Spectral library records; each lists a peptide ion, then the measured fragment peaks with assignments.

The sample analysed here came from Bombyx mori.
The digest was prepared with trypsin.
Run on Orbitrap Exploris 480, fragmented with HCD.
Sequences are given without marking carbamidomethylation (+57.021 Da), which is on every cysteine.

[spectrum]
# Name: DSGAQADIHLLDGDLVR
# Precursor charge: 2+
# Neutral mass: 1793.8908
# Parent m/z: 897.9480
169.134; 27.6 / 175.120; 35.7 [y1] / 197.129; 25.2 / 200.103; 8.9 [internal-AQ] / 201.124; 8.1 / 215.140; 10.2
217.134; 26.8 / 226.155; 16.3 / 242.078; 27.6 [b3-H2O] / 244.166; 100.0 / 245.129; 12.2 / 260.088; 24.2 [b3]
315.131; 13.7 [internal-QAD] / 315.203; 13.0 / 331.125; 30.0 [b4] / 348.152; 10.5 / 360.156; 21.8 / 375.207; 17.7
387.272; 32.0 [y3] / 443.190; 8.7 / 459.187; 11.3 [b5] / 483.209; 8.6 / 519.293; 15.5 [y9 2+] / 527.800; 12.4
530.223; 15.3 [b6] / 538.270; 9.1 / 559.321; 63.9 [y5] / 645.249; 22.3 [b7] / 668.867; 9.5 [y12 2+] / 674.350; 28.5 [y6]
698.297; 8.6 / 724.394; 9.7 / 758.331; 9.8 [b8] / 787.434; 53.8 [y7] / 796.926; 8.1 [y15 2+] / 797.427; 9.0 [y15 2+ isotope]
816.840; 11.7 / 840.944; 9.4 / 845.364; 10.9 / 848.841; 23.3 / 852.307; 8.5 / 880.508; 8.5
881.462; 8.1 / 888.948; 10.3 [precursor-H2O 2+] / 889.447; 19.0 [precursor-NH3 2+] / 895.394; 26.1 [b9] / 900.519; 55.5 [y8] / 929.497; 9.2
951.377; 13.3 / 974.410; 8.2 / 1008.478; 15.0 [b10] / 1037.577; 88.0 [y9] / 1103.457; 9.3 / 1150.664; 34.4 [y10]
1190.489; 15.6 / 1265.688; 35.3 [y11] / 1273.524; 8.4 / 1336.729; 35.9 [y12] / 1337.755; 23.5 / 1388.545; 14.5
1452.548; 12.3 / 1464.790; 11.1 [y13] / 1535.609; 13.2 / 1599.633; 9.9
Certainty: 90%

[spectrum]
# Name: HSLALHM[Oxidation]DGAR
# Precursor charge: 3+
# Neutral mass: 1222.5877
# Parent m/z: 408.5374
129.103; 47.3 / 130.087; 17.8 / 136.076; 34.5 / 141.103; 5.0 / 143.118; 5.3 / 147.113; 36.4
157.134; 8.2 / 158.093; 18.7 [y1-NH3] / 173.129; 19.0 / 175.119; 100.0 [y1] / 185.129; 7.4 / 185.165; 6.9
197.103; 4.9 [a2] / 201.124; 18.4 / 207.112; 8.7 / 225.099; 23.0 [b2] / 233.166; 5.3 / 234.124; 5.2
234.170; 8.1 / 235.108; 10.0 / 245.125; 17.7 / 249.160; 5.5 / 251.152; 6.8 / 261.201; 4.6
272.162; 16.3 [internal-SLA] / 303.178; 40.9 [y3] / 316.191; 7.5 / 319.655; 37.3 [y6-CH4SO 2+] / 321.182; 5.7 [b6-H2O 2+] / 330.186; 15.2 [b6 2+]
338.184; 9.5 [b3] / 344.174; 6.7 / 351.654; 12.7 [y6 2+] / 359.150; 10.1 / 374.182; 12.3 / 376.200; 6.6
381.201; 14.5 / 387.205; 29.4 [precursor-CH4SO 3+] / 391.210; 34.5 [b4-H2O] / 392.194; 22.8 / 402.535; 4.1 [precursor-H2O 3+] / 411.715; 9.4
418.205; 25.5 [y4] / 468.260; 5.6 / 474.222; 4.4 / 475.211; 9.3 / 494.312; 10.9 [a5] / 501.243; 63.6 [y5-CH4SO]
504.295; 13.7 [b5-H2O] / 511.773; 10.5 / 522.305; 32.0 [b5] / 565.241; 14.2 [y5] / 575.317; 7.8 / 590.233; 5.7
603.267; 6.5 / 632.304; 4.4 / 638.303; 24.3 [y6-CH4SO] / 654.240; 4.2 / 688.404; 7.1 / 702.297; 9.5 [y6]
703.325; 6.0 / 717.289; 5.5 / 751.390; 7.1 [y7-CH4SO] / 822.424; 9.3 [y8-CH4SO]
Certainty: 99%

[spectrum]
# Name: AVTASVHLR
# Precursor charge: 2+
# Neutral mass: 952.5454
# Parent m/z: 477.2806
101.071; 3.6 / 102.055; 6.8 / 110.072; 100.0 [immonium H] / 120.081; 15.8 / 127.087; 7.4 / 129.103; 17.1
130.087; 7.7 / 136.076; 15.6 / 138.066; 3.4 / 141.103; 10.3 / 143.118; 65.0 [a2] / 145.098; 12.0 [internal-TA-CO]
147.113; 9.9 / 158.093; 8.1 [y1-NH3] / 169.098; 6.4 / 171.113; 25.1 [b2] / 173.093; 13.5 [internal-TA] / 175.120; 25.6 [y1]
178.087; 4.5 / 179.081; 3.8 / 183.149; 5.3 / 186.088; 4.0 / 197.093; 11.8 / 201.124; 5.0 [internal-VT]
238.119; 9.6 / 244.166; 6.8 [a3] / 254.150; 7.5 [b3-H2O] / 257.140; 15.7 / 266.114; 4.1 / 272.160; 5.3 [b3]
284.125; 4.1 / 285.134; 11.9 / 288.203; 6.0 [y2] / 306.184; 5.1 [y5 2+] / 322.189; 29.3 / 335.699; 6.3
341.705; 5.5 [y6 2+] / 356.194; 4.1 / 373.221; 4.2 / 378.179; 6.1 / 392.230; 7.5 [y7 2+] / 396.186; 3.8
425.264; 10.5 [y3] / 445.247; 4.1 / 460.254; 11.0 / 524.335; 7.6 [y4] / 573.339; 6.4 / 611.364; 33.7 [y5]
630.273; 3.2 / 631.271; 4.2 / 650.306; 4.3 / 656.377; 3.4 / 667.324; 10.0 / 668.327; 12.3
670.391; 24.9 / 682.401; 26.5 [y6] / 739.420; 4.4 / 757.424; 13.9 / 766.429; 3.9 [y7-NH3] / 783.450; 67.2 [y7]
808.433; 3.9 / 814.394; 9.6 / 815.397; 33.4 / 856.455; 19.0
Certainty: 99%